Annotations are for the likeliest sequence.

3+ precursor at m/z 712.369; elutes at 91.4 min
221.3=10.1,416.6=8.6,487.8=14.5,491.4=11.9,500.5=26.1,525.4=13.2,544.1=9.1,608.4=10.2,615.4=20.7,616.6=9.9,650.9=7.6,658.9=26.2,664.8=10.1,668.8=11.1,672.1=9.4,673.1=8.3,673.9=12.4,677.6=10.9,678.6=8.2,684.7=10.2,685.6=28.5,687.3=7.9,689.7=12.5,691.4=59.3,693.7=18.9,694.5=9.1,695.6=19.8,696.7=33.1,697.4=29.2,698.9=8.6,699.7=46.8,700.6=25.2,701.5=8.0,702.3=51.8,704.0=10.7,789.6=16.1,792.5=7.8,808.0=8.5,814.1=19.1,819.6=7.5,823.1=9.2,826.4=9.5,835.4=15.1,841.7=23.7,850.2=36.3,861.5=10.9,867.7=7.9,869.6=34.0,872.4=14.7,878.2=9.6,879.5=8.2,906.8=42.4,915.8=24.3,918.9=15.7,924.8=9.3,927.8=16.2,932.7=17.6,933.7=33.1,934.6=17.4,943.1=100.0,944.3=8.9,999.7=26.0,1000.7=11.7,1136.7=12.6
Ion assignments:
y5 615.4
y6 702.3
y7 789.6
y9 999.7
y10 2+ 544.1
y16 2+ 823.1
y19 2+ 915.8
b5 491.4
b8 792.5
b9 879.5
b11 2+ 525.4
b12 1136.7
b14 2+ 673.9
b19 2+ 932.7
b9-H2O 861.5
b18-H2O 2+ 850.2
y9 2+ or y4-H2O 500.5
y5 isotope 616.6
y9 isotope 1000.7
Possible peptides:
1) (+57.02)-TFGGAPGFSLGSPLSSPVFPR	outside chance, 35%
2) something else	favoured, 65%

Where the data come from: Source species: Mus musculus. Recorded for this sample: strain: C57BL/6J; material: soleus muscle; treatment: hindlimb unloading. Digestion: trypsin. Spectra from LTQ Orbitrap Elite. Fragment m/z values are accurate only to about 0.5.